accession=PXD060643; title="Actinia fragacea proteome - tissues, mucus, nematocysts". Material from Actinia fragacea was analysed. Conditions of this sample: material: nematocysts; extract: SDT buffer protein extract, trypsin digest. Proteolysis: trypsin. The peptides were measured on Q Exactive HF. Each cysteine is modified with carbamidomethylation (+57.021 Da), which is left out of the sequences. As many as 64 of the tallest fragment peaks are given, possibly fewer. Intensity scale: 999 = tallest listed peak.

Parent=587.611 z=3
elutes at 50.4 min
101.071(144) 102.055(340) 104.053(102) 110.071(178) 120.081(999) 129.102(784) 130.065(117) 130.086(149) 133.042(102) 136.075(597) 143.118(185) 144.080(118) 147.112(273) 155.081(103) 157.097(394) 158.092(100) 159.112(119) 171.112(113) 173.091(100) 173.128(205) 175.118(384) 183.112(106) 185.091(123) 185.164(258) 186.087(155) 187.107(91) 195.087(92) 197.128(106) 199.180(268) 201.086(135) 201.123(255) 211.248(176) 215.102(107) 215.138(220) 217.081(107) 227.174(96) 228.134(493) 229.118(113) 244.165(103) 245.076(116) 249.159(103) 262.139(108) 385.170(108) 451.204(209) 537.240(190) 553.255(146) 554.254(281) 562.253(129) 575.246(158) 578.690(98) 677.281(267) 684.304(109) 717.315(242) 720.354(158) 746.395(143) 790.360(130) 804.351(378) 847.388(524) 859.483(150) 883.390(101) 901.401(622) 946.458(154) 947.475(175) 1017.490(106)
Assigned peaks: [(175.12, "y1"), (554.25, "y4"), (717.32, "y5"), (804.35, "y6"), (901.40, "y7"), (451.20, "y7(2+)"), (201.12, "b2"), (575.25, "b5"), (158.09, "y1-NH3"), (883.39, "y7-H2O"), (183.11, "b2-H2O"), (173.13, "a2"), (133.04, "C(cam) immonium"), (136.08, "Y immonium")]
Shortlist:
  VTDCVVSVPSYYTDR	confident
Modifications: only the fixed ones
Share of listed intensity explained: 28%
From protein: Heat shock 70 kDa protein 4-like isoform X1 (LOC116299018, A0A6P8I4K5)
Residues the ladder does not order: V1-T2, D3-V5, V6-V8, Y12-D14